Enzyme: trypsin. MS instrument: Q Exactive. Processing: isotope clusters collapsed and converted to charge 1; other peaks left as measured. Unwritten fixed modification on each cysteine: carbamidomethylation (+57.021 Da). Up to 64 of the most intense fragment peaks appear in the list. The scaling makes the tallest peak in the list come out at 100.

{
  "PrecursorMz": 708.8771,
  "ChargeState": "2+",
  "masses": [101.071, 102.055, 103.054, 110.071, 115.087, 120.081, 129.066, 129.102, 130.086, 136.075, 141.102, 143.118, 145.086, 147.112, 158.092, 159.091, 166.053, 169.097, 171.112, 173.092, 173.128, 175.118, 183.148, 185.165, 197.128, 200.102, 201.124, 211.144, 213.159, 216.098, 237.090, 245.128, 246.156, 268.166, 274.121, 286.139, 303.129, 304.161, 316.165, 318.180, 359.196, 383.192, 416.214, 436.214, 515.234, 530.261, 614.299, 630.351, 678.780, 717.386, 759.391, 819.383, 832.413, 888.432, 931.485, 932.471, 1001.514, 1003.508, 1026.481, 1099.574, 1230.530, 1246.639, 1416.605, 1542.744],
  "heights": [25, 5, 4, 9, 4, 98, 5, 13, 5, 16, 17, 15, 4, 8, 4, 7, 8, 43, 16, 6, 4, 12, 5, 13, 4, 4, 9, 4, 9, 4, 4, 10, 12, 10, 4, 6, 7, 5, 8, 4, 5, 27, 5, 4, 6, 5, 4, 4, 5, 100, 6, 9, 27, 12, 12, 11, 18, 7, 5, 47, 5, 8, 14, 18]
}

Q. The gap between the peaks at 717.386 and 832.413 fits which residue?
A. The observed gap, 115.027, agrees with the residue mass of aspartate (D), 115.027.

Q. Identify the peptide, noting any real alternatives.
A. GIFPAVDPLASSSR (very high, 99%)

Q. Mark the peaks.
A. 120.081 = Imm-F, 141.102 = internal PA-CO, 143.118 = a2, 158.092 = y1-NH3, 169.097 = internal PA, 171.112 = b2, 175.118 = y1, 183.148 = internal PL-CO, 211.144 = internal PL, 245.128 = internal FP, 268.166 = internal PAV, 286.139 = internal AVD, 316.165 = internal FPA, 318.180 = b3, 359.196 = y7²⁺, 383.192 = internal PAVD, 436.214 = y4, 717.386 = y7, 832.413 = y8, 931.485 = y9, 1099.574 = y11, 1246.639 = y12

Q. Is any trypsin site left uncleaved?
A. It has none.

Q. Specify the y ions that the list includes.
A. y1, y4, y7, y8, y9, y11 and y12.

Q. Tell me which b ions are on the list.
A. b2 and b3.